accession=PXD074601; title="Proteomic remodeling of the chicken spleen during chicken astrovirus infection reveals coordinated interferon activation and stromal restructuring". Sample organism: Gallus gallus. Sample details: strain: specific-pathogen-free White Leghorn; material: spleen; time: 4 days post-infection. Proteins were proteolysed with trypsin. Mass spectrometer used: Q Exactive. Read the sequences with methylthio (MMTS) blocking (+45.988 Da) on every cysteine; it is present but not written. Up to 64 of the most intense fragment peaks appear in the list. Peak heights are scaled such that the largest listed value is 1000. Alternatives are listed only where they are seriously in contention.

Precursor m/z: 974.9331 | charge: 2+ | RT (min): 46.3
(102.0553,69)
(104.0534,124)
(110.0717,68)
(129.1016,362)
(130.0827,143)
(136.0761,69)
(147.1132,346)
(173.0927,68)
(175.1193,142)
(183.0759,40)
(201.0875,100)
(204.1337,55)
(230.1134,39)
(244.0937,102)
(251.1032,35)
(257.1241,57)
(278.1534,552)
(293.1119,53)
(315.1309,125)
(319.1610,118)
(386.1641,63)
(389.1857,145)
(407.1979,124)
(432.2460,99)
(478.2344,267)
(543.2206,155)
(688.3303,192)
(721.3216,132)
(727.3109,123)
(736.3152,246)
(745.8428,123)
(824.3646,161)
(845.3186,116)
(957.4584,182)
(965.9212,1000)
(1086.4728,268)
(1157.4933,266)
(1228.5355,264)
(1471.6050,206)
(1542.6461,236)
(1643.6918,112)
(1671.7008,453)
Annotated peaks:
y1 +K: 147.1132
y2 +M: 278.1534
y3 +E: 407.1979
y4 +A: 478.2344
y6 +NE: 721.3216
y12 2+: 688.3303
y13 2+ +D: 745.8428
b2 +EA: 201.0875
b7: 845.3186
b9 +LQ: 1086.4728
b10 +A: 1157.4933
b11 +A: 1228.5355
b13 +NE: 1471.6050
b13 2+: 736.3152
b14 +A: 1542.6461
b15 +E: 1671.7008
y1-H2O: 129.1016
y3-H2O: 389.1857
b2-H2O: 183.0759
b13-H2O 2+: 727.3109
a1: 102.0553
a2: 173.0927
parent-H2O 2+: 965.9212
internal NE: 244.0937
internal AAN: 257.1241
internal ANE: 315.1309
internal AANE: 386.1641
immonium M: 104.0534
Sequence: EAEEDRDLQAANEAEMK (99%)
PTMs: none | Monoisotopic mass: 1947.8480 Da | Matched intensity: 81% | Precursor neutral mass: 1947.852 Da | Residues whose order the peaks leave open: E1-A2, R6-D7, L8-Q9, N12-E13